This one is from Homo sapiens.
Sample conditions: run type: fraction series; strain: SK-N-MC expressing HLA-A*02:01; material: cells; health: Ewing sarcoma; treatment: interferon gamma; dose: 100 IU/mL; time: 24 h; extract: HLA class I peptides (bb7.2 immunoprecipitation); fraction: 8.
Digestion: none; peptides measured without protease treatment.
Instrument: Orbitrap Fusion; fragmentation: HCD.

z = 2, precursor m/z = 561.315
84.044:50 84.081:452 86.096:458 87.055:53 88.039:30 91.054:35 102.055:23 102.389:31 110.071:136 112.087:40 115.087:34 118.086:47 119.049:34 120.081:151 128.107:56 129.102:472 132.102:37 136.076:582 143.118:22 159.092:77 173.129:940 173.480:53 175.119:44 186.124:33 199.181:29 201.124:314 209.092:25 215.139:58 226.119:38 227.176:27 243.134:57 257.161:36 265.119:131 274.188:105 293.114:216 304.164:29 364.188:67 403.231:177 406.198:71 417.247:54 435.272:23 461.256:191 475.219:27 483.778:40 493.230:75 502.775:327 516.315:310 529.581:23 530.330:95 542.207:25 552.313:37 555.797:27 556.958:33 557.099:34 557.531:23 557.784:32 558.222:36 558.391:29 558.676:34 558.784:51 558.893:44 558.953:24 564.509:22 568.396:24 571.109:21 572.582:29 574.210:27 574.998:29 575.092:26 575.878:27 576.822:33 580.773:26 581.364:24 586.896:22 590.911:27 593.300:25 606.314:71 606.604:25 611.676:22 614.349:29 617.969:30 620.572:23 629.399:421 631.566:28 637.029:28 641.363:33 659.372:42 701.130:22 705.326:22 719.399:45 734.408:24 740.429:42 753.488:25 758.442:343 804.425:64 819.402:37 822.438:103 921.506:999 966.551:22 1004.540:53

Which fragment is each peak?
{"118.086": "y1+ +V", "274.188": "y2+ +R", "403.231": "y3+ +E", "516.315": "y4+ +L", "629.399": "y5+ +L", "758.442": "y6+ +E", "921.506": "y7+ +Y", "461.256": "y7++", "201.124": "b2+ +SI", "364.188": "b3+ +Y", "493.230": "b4+ +E", "606.314": "b5+ +L", "719.399": "b6+ +L", "1004.540": "b8+ +ER", "502.775": "b8++", "257.161": "y2-NH3+", "740.429": "y6-H2O+", "475.219": "b4-H2O+", "173.129": "a2+", "552.313": "p-H2O++", "199.181": "int(LL-CO)", "215.139": "int(EL-CO)", "227.176": "int(LL)", "243.134": "int(EL)", "265.119": "int(YE-CO)", "293.114": "int(YE)", "406.198": "int(IYE)", "84.044": "immonium E-H2O", "86.096": "immonium L/I", "102.055": "immonium E", "112.087": "immonium R-NH3", "136.076": "immonium Y"}

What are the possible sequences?
1) SIYELLERV, 0.99